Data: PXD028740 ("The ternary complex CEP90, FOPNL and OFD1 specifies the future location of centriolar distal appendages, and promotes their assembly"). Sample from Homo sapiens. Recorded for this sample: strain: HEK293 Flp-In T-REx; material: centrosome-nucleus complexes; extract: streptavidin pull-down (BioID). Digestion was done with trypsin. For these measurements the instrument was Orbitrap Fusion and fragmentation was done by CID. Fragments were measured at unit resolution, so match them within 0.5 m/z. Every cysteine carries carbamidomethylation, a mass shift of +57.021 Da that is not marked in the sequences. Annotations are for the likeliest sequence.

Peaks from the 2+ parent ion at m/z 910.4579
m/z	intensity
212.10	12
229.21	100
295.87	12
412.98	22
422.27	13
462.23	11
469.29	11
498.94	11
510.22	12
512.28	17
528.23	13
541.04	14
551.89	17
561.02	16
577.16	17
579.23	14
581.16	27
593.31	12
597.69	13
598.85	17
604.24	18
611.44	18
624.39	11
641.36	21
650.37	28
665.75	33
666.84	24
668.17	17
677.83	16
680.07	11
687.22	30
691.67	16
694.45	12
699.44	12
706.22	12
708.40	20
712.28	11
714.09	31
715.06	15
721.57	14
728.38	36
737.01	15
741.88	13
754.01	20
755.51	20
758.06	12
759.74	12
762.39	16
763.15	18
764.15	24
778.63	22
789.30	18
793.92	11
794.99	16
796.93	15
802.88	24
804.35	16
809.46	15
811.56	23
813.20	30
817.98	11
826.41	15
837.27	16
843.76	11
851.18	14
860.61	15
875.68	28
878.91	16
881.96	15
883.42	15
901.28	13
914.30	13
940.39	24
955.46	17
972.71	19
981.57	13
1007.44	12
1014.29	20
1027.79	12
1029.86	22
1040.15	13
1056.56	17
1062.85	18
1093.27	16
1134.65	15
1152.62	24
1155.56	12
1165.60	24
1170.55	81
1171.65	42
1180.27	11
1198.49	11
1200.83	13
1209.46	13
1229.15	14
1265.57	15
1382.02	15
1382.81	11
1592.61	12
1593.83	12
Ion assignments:
- y2+, 229.21
- b5+, 512.28
- b6-H2O+, 593.31
- b6+, 611.44
- y6+, 650.37
- b7-H2O+, 708.40
- b8+, 813.20
- y9+, 1007.44
- b11-H2O+, 1152.62
- b11+, 1170.55
- b11+ isotope, 1171.65
Peptide call: ESPPTVDSTQQPNPLPL (0.99)
Elemental formula: C79H126N20O29
Monoisotopic mass: 1818.9000 Da
Error: +0.7 ppm
Share of listed intensity explained: 21%
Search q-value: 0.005
Neutral mass: 1818.901 Da